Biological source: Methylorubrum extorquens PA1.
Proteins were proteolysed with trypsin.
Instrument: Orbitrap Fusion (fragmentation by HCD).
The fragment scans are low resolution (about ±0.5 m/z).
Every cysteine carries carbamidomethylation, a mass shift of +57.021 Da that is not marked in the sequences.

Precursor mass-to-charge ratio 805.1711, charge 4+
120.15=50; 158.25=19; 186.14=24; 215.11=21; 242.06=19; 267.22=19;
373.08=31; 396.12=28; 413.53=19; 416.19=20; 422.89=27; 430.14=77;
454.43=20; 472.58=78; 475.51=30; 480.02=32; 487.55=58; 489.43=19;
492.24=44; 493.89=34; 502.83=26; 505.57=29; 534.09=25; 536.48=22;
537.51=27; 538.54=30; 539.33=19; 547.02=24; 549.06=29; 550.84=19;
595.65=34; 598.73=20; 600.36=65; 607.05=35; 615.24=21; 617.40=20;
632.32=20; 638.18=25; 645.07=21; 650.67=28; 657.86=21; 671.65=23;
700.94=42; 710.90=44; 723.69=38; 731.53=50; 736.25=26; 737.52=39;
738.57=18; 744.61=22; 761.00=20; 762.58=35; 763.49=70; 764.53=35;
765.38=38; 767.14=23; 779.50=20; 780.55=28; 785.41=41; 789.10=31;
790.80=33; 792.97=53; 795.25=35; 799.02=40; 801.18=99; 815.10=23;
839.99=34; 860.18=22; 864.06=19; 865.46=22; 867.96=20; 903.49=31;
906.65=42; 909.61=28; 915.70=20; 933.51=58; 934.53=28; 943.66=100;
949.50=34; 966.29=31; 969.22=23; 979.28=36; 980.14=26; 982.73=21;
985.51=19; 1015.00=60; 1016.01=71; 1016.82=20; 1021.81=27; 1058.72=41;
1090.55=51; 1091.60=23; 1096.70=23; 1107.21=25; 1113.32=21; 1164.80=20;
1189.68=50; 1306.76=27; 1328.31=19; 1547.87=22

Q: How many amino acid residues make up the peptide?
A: The peptide has 31 residues.

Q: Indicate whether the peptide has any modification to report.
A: No, none.

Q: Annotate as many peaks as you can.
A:
mz,ion
943.66,b8
472.58,b8(2+)
430.14,y4
763.49,y7
600.36,y6
1015.00,y21(2+)
933.51,y9
1090.55,b9
120.15,Imm-F
1189.68,b10
731.53,b6
764.53,y7+i
595.65,b10(2+)
373.08,y3
934.53,y9+i
422.89,b7(2+)
1306.76,y13
502.83,y10(2+)
1091.60,b9+i
985.51,b19(2+)

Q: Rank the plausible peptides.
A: TTRQDELVFVPLGGVGEIGMNAGLYGIGPEK
Match confidence: confident, 99%

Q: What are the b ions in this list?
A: b6, b7, b8, b9, b10 and b19.

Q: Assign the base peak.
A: The peak at m/z 943.66 belongs to b8, i.e. the first 8 residues (TTRQDELV), charge 1+.